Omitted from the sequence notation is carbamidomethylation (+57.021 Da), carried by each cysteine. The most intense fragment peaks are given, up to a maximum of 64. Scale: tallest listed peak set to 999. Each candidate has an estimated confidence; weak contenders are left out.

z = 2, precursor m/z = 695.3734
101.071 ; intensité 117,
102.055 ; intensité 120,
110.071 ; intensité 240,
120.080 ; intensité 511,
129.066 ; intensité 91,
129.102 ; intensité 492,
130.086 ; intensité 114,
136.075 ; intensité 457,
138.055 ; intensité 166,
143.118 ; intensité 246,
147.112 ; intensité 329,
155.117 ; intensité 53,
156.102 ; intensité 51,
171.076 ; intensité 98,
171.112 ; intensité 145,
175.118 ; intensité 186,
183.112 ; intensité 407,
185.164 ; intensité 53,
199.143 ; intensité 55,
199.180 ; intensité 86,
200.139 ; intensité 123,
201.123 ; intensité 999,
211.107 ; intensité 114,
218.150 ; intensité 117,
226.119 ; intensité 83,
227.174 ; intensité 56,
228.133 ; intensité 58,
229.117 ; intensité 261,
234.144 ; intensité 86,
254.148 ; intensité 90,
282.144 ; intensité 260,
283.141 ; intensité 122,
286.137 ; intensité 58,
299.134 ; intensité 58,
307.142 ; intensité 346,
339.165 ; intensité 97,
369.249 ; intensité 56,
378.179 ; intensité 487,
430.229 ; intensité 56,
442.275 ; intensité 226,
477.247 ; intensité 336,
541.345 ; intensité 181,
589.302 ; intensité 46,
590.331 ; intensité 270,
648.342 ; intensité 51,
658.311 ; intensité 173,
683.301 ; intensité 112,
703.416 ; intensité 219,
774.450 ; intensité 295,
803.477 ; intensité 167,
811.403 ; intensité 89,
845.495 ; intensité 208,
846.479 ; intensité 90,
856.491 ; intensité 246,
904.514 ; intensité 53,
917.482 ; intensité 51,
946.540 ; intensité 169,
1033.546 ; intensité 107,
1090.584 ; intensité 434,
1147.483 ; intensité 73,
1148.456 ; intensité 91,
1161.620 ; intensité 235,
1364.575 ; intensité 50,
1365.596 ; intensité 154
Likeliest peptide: EVAGSTAALLVACK
How sure: 0.99
Competing matches: none close
Modified residues: only the fixed ones; Formula: C59H104N16O20S; Monoisotopic mass: 1388.7334 Da; Share of listed intensity explained: 57%; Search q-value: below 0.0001; Order not shown by the fragments: E1-V2, G4-S5
Assignments: 201.123 = a2, 129.102 = y1-H2O, 378.179 = y3, 1090.584 = y11, 307.142 = y2, 477.247 = y4, 147.112 = y1, 774.450 = y7, 590.331 = y5, 229.117 = b2, 282.144 = b3-H2O, 143.118 = int(VA-CO), 1161.620 = y12, 703.416 = y6, 845.495 = y8, 946.540 = y9, 171.112 = int(VA), 102.055 = a1, 101.071 = int(AG-CO), 130.086 = y1-NH3, 211.107 = b2-H2O, 339.165 = b4-H2O, 129.066 = int(AG), 199.180 = int(LL-CO), 228.133 = int(VAG), 227.174 = int(LL), 369.249 = int(AALL)

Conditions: The material is from Mytilus edulis. Experimental condition: material: digestive gland mitochondria; extract: phosphoprotein enrichment; treatment: hypoxia-reoxygenation (10 min anoxia, 15 min reoxygenation). Proteins were digested with trypsin. Spectrometer: Q Exactive.